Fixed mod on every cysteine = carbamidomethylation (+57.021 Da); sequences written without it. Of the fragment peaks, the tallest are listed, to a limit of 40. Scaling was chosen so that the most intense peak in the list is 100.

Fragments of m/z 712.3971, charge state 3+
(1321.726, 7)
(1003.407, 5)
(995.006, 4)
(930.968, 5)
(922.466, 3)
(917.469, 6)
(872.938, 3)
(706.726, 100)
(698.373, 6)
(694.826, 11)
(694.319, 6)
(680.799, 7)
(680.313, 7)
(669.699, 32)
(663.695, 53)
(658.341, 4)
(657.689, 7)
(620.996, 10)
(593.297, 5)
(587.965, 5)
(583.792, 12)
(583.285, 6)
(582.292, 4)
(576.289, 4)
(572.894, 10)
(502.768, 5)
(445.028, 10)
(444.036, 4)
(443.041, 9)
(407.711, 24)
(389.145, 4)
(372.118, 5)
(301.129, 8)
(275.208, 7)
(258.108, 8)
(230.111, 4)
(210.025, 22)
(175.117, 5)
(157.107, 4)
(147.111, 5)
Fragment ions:
y1 147.111
y2 275.208
b7^2 407.711
b10^2 593.297
precursor-17^3 706.726
b16-17^2 872.938
b17-17^2 922.466
Call: RAVSREDSQRPGAHLTVKK
Confidence in the match: uncertain, 60%
Measured neutral mass: 2134.169 Da

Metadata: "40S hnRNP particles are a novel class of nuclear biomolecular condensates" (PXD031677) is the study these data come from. Species: Homo sapiens. Protease for the digest: trypsin.